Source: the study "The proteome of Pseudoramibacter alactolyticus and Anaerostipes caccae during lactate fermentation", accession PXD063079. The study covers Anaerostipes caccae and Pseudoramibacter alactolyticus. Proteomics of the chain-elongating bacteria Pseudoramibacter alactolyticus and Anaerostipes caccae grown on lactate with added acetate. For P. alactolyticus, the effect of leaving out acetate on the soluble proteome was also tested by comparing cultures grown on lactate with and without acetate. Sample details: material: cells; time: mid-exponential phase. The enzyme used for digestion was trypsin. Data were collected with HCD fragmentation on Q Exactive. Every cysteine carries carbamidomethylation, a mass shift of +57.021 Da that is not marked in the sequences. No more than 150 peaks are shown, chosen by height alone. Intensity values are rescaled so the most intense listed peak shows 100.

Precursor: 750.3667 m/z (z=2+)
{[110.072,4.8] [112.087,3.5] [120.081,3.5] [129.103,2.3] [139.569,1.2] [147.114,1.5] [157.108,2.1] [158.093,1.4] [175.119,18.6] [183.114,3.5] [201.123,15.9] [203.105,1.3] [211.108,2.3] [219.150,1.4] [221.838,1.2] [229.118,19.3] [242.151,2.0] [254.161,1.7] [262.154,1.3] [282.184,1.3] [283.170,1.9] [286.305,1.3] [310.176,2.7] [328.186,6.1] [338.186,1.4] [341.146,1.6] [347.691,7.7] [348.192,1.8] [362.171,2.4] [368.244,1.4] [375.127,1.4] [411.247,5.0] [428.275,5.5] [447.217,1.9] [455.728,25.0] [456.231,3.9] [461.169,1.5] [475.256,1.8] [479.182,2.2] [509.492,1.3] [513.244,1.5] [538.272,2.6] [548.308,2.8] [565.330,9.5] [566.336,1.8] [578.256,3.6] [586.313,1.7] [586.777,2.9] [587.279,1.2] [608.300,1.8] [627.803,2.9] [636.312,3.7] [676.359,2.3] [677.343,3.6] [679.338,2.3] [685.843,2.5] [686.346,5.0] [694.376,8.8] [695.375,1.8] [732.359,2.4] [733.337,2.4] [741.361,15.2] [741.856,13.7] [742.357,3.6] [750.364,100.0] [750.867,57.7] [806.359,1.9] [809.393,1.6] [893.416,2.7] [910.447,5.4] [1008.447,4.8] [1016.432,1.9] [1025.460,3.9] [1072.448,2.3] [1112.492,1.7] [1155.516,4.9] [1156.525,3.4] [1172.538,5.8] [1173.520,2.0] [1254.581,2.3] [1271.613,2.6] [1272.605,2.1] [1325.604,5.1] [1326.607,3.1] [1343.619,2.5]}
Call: EVVFDTDEHPRR
Confidence in the match: 99%
Competing matches: n/a
Chemical formula: C64H98N20O22 | From protein: Acetyl-CoA acetyltransferase (HMP0721_1667, E6MHW2) | Protein positions: 216-227 | Observed mass: 1498.719 Da
Ion assignments: 110.072 H immonium, 112.087 R-NH3 immonium, 120.081 F immonium, 157.108 y1-H2O, 158.093 y1-NH3, 175.119 y1, 201.123 a2, 211.108 b2-H2O, 229.118 b2, 254.161 internal PR, 310.176 b3-H2O, 328.186 b3, 362.171 internal VFD, 411.247 y3-NH3, 428.275 y3, 447.217 y7-NH3^2, 455.728 y7^2, 456.231 y7^2 iso1, 475.256 b4, 513.244 y8^2, 548.308 y4-NH3, 565.330 y4, 566.336 y4 iso1, 578.256 y9-NH3^2, 586.777 y9^2, 587.279 y9^2 iso1, 627.803 y10-NH3^2, 636.312 y10^2, 676.359 y5-H2O, 677.343 y5-NH3, 685.843 y11^2, 694.376 y5, 695.375 y5 iso1, 741.361 precursor-H2O^2, 741.856 precursor-H2O^2 iso1, 742.357 precursor-H2O^2 iso2, 750.364 precursor^2, 750.867 precursor^2 iso1, 806.359 b7, 809.393 y6, 893.416 y7-NH3, 910.447 y7, 1008.447 y8-NH3, 1025.460 y8, 1072.448 b9, 1155.516 y9-NH3, 1156.525 y9-NH3 iso1, 1172.538 y9, 1254.581 y10-NH3, 1271.613 y10, 1325.604 b11, 1326.607 b11 iso1